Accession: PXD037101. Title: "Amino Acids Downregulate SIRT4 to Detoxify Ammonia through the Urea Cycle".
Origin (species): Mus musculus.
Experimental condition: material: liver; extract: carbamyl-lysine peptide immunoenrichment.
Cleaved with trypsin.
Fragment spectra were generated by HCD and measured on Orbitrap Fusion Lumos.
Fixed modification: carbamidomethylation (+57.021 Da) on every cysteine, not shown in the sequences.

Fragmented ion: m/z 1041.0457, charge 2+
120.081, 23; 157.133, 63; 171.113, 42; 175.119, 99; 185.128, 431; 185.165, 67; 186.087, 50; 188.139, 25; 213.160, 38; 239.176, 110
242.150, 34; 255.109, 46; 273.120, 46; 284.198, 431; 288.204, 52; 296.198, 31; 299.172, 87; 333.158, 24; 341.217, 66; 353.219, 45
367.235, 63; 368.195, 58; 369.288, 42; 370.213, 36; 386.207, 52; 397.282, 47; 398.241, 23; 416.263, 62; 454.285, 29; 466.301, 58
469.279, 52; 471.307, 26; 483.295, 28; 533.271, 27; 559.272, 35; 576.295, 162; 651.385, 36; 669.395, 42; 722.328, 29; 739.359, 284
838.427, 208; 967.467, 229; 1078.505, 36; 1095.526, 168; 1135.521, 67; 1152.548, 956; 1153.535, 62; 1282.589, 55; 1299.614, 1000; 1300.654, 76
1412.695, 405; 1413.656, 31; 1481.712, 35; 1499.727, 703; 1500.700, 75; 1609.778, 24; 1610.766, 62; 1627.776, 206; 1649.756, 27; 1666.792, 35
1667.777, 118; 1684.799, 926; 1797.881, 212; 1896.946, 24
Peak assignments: y10 1299.614, y9 1152.548, y14 1684.799, y12 1499.727, b2 185.128, b3 284.198, y11 1412.695, y5 739.359, y7 967.467, y15 1797.881, y6 838.427, y13 1627.776, y8 1095.526, y4 576.295, y14-NH3 1667.777, y1 175.119, internal-IGQ 299.172, internal-VI-CO 185.165, y9-NH3 1135.521, internal-AVIG 341.217, a2 157.133, y3 416.263, y13-NH3 1610.766, y10-NH3 1282.589, y2 288.204, internal-GQ 186.087, b4 397.282, internal-GQS 273.120, internal-GQS-H2O 255.109, internal-AV 171.113, b7 669.395, a4 369.288, internal-VI 213.160, y8-NH3 1078.505, b7-H2O 651.385, y12-H2O 1481.712, y4-NH3 559.272, y14-H2O 1666.792, internal-QL 242.150, y5-NH3 722.328, y16 1896.946, internal-FGQ 333.158, y13-H2O 1609.778, imm. F 120.081, internal-VIGQ 398.241
Call: IAVIGQSLFGQEVYCQLR
Match probability: 99%
Mods: only the fixed ones | Explained intensity: 90% | Bond coverage: 16 of 17 | Protein's organism: Mus musculus | Measured neutral mass: 2080.077 Da